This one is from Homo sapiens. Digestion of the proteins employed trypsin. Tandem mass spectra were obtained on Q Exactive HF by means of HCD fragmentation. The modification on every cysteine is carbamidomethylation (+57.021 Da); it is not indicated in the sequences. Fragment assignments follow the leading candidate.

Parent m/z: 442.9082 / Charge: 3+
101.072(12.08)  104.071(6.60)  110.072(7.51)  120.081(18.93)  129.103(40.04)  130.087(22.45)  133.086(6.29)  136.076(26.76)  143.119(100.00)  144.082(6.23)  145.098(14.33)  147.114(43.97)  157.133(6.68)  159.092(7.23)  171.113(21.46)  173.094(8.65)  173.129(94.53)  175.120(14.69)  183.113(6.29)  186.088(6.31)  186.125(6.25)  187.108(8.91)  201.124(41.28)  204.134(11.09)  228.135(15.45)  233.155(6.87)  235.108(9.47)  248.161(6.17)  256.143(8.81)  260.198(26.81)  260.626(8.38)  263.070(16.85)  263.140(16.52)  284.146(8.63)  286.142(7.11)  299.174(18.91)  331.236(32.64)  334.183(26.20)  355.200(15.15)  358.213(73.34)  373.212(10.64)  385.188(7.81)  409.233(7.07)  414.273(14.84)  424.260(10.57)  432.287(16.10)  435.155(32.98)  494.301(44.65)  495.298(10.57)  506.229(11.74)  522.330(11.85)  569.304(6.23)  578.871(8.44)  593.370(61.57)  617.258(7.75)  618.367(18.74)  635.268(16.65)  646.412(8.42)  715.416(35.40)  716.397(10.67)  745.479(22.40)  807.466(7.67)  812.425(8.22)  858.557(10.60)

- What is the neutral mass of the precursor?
  1325.703 Da, the result of (m/z minus 1.00728) times 3.

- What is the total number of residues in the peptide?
  The peptide has 12 residues.

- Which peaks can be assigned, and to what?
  {"y1-H2O": 129.10, "y1-NH3": 130.09, "Y immonium": 136.08, "y1": 147.11, "a2": 173.13, "b2-H2O": 183.11, "b2": 201.12, "y2": 260.20, "y3": 331.24, "b4-H2O": 355.20, "b4": 373.21, "internal TAM[Oxidation]D": 435.16, "y4": 494.30, "y5": 593.37, "b6-H2O": 617.26, "b6": 635.27, "y7": 807.47}

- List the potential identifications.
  {"TVTAM[Oxidation]DVVYALK": 0.99}

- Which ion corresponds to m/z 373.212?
  Ion: b4. m/z: 373.212. Corresponds to the first 4 residues (TVTA), charge 1+.

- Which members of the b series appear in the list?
  b2, b4 and b6.

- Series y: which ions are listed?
  y1, y2, y3, y4, y5 and y7.